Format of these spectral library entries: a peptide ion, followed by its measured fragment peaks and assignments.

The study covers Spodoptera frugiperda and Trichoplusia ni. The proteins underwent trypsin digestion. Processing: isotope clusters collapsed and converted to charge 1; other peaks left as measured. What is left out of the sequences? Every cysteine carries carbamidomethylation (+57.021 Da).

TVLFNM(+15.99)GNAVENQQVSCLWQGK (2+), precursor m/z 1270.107
120.081 11 immonium F
129.102 17 y1-H2O
147.113 9 y1
159.092 13 immonium W
173.129 34 a2
201.123 64 b2
204.134 43 y2
233.165 11 int. LF-CO
261.160 10 int. LF
262.086 16 int. NM(+15.99)
314.182 27 y3-H2O
314.208 28 b3
315.169 37 y3-NH3
332.193 54 y3
361.153 13 int. SCL
375.204 13 int. LFN
433.149 9 int. NM(+15.99)GN
504.186 10
518.274 75 y4
547.232 10 int. SCLW
581.266 11
631.357 29 y5
651.256 10
774.357 10 y6-NH3
791.386 30 y6
812.379 12
878.418 100 y7
947.433 11 b9-NH3
964.460 11 b9
977.487 33 y8
1088.523 13 y9-NH3
1105.549 18 y9
1216.576 13 y10-NH3
1271.766 17
1347.648 27 y11
1459.670 14 y12-NH3
1476.699 38 y12
1575.732 9
1576.770 9
1817.857 9 y16
Chance of being right: 0.99

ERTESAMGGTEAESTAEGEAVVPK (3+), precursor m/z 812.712
129.102 20 y1-H2O
136.076 25
147.113 25 y1
201.087 15
201.123 12
212.103 43
221.092 11
226.155 11 y2-H2O
244.166 72 y2
292.129 16
310.176 21
341.146 100
343.234 19 y3
357.177 9 int. GEAV
407.156 15
459.187 14
473.240 34
476.214 29
487.180 13
504.209 76
584.273 11
602.280 25
639.277 30
667.272 25
674.313 11 b6
699.405 13 y7
716.323 16
793.391 12
795.370 9
805.350 26 b7
828.451 13 y8
862.372 9 b8
919.395 16 b9
1002.435 9 b10-H2O
1020.436 12 b10
1071.480 9
1131.473 18 b11-H2O
1149.483 28 b11
1220.520 11 b12
1349.568 10 b13
Chance of being right: 0.99

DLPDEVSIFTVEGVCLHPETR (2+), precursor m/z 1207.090
120.081 10 immonium F
175.119 14 y1
201.124 17 a2
213.087 34 int. PD
229.118 9 b2
263.139 17
272.172 23
276.167 27 y2
299.172 20
310.213 13
314.135 8
342.130 100 int. PDE
413.206 14 a4
431.227 9
441.198 57 b4
446.242 9
502.262 79 y4
510.219 22
528.229 14 int. PDEVS
570.240 17 b5
623.299 14
639.327 20 y5
641.316 14 a6
669.310 11 b6
708.313 22
740.430 16
888.442 18
912.436 25 y7
1068.521 43 y9
1099.450 12
1197.569 48 y10
1214.481 10
1296.642 24 y11
1397.684 54 y12
1525.671 31
1544.752 90 y13
1612.688 12
1657.848 9 y14
1726.762 9
1744.870 48 y15
Chance of being right: 0.99